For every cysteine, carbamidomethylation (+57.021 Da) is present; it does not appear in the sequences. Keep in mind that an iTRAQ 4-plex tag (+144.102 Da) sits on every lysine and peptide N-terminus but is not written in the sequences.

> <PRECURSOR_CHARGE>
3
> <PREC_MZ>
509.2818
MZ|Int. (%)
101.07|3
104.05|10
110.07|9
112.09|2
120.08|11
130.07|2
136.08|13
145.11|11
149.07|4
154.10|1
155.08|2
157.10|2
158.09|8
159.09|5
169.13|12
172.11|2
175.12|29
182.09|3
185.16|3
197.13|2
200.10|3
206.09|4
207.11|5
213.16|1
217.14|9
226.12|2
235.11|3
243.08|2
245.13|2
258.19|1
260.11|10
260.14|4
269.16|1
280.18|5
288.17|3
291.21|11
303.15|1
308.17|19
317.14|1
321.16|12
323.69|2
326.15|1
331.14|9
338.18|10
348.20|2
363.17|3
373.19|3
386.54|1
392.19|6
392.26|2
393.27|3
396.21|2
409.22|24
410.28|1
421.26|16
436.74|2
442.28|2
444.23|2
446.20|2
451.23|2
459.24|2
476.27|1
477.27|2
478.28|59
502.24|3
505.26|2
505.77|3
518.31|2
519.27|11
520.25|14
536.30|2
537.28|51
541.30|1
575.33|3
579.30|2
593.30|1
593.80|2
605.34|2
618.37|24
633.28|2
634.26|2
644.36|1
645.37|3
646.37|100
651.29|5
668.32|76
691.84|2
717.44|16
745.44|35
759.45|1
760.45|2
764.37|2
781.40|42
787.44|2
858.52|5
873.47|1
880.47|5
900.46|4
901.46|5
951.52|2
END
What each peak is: {"y1 +R": 175.12, "y2 +Y": 338.18, "y3 +A": 409.22, "y4 +Q": 537.28, "y5 +M": 668.32, "y6 +L": 781.40, "y7 +V": 880.47, "y8 +A": 951.52, "b1 +Y": 308.17, "b2 +L": 421.26, "b3 +G": 478.28, "b4 +P": 575.33, "b5 +A": 646.37, "b6 +V": 745.44, "b7 +L": 858.52, "y1-NH3": 158.09, "y2-NH3": 321.16, "y3-NH3": 392.19, "y4-H2O": 519.27, "y4-NH3": 520.25, "y5-NH3": 651.29, "y5-NH3 2+": 326.15, "y6-NH3": 764.37, "a1": 280.18, "a2": 393.27, "a5": 618.37, "a6": 717.44, "internal GP": 155.08, "internal QA-CO": 172.11, "internal VL-CO": 185.16, "internal QA": 200.10, "internal AY-CO": 207.11, "internal VL": 213.16, "internal LM-CO": 217.14, "internal GPA": 226.12, "internal AY": 235.11, "internal LM": 245.13, "internal MQ": 260.11, "internal MQA": 331.14, "internal QAY": 363.17, "internal LMQ": 373.19, "internal LMQA": 444.23, "imm. Q": 101.07, "imm. M": 104.05, "imm. R-NH3": 112.09, "imm. Y": 136.08, "intact tag": 145.11}
Hits:
1) YLGPAVLMQAYR - 99%
Mods: only the fixed ones
Elemental formula: C68[13C]3H112N17[15N]O17S
Error: -0.6 ppm
Matched intensity: 82%
Cleavages seen: 11 of 11
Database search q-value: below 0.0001
Protein match: Succinate dehydrogenase [ubiquinone] iron-sulfur subunit, mitochondrial (Sdhb, Q9CQA3)
Taxon: Mus musculus
Neutral mass: 1524.824 Da
Residues the ladder does not order: none

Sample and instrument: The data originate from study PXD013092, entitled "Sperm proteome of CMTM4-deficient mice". Taxonomy: Mus musculus. Protease: trypsin. Instrument of acquisition: Q Exactive.